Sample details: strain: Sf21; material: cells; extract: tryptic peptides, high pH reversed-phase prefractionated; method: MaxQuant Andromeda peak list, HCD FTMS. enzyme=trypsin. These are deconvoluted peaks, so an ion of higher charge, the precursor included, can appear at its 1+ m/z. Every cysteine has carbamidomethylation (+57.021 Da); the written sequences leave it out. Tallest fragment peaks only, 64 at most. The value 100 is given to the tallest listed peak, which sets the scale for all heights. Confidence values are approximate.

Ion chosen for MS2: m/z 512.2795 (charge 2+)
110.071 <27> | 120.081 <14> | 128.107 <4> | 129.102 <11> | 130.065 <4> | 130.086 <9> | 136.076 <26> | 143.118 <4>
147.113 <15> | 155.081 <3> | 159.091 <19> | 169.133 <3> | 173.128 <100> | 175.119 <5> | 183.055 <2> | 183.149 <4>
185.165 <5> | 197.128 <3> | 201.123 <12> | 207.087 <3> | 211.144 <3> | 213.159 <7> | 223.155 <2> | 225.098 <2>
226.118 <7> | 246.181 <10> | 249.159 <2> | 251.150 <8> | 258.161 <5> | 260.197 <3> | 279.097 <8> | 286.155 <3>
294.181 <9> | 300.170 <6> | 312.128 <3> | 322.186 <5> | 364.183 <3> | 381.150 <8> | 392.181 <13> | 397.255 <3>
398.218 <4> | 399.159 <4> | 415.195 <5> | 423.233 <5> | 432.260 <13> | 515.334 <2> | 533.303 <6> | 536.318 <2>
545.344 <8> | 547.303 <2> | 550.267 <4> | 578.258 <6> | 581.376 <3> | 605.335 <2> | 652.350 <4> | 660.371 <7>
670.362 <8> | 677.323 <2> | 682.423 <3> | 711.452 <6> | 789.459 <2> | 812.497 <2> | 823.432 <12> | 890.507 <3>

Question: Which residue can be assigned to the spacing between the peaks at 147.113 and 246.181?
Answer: That is a gap of 99.068, so it matches valine (V) (residue mass 99.068).

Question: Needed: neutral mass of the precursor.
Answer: 1022.544 Da. Working: subtract the proton mass 1.00728 from the m/z, then multiply by 2.

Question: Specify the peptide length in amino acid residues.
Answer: The peptide has 8 residues.

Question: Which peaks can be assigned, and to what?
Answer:
m/z 147.113: y1 +K
m/z 246.181: y2 +V
m/z 432.260: y3 +W
m/z 545.344: y4 +I
m/z 660.371: y5 +D
m/z 823.432: y6 +Y
m/z 201.123: b2 +SL
m/z 364.183: b3 +Y
m/z 129.102: y1-H2O
m/z 130.086: y1-NH3
m/z 173.128: a2
m/z 258.161: WV-CO internal
m/z 279.097: YD internal
m/z 286.155: WV internal
m/z 300.170: IW internal
m/z 392.181: LYD internal
m/z 415.195: DIW internal
m/z 578.258: YDIW internal
m/z 136.076: imm Y
m/z 159.091: imm W

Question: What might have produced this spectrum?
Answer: SLYDIWVK
Reliability: 99%

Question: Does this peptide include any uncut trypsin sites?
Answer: No.